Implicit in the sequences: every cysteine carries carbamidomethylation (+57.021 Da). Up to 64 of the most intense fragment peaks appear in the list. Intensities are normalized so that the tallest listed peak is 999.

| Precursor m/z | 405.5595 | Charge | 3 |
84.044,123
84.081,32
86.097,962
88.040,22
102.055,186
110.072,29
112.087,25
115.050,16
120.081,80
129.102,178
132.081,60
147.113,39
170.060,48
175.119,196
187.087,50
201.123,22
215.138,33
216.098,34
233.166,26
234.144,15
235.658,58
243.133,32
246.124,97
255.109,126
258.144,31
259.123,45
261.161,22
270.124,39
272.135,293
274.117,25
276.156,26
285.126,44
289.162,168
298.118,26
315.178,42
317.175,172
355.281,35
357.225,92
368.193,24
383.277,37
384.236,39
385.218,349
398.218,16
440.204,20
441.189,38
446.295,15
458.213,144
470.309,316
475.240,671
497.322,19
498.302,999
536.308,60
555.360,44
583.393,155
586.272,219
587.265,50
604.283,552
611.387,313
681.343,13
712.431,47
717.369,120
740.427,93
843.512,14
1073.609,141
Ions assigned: {"y1": 175.12, "y2": 289.16, "y3": 475.24, "y4": 604.28, "y5": 717.37, "b2": 272.14, "b3": 385.22, "b4": 498.30, "b5": 611.39, "b6": 740.43, "y3-NH3": 458.21, "y4-H2O": 586.27, "b2-NH3": 255.11, "b3-NH3": 368.19, "a1": 88.04, "a3": 357.23, "a4": 470.31, "a5": 583.39, "a6": 712.43, "int. LE-CO": 215.14, "int. LE": 243.13, "int. RLI": 383.28, "immonium E-H2O": 84.04, "immonium L/I": 86.10, "immonium E": 102.06, "immonium R-NH3": 112.09}
Interpretation: DRLILEWNR
P(correct): 0.99
Close rivals: none
Elemental formula: C54H87N17O15 | Calculated mass: 1213.6568 Da | Precursor error: -0.1 ppm | Protein match: Alpha-1,4 glucan phosphorylase (SMACR_09126, A0A8S8ZGG3) | Residues: 114-122 | Organism: Sordaria macrospora | Order not shown by the fragments: D1-R2

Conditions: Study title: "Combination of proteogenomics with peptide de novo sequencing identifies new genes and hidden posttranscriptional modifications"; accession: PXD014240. The sample derives from Sordaria macrospora. Enzyme used for proteolysis: trypsin.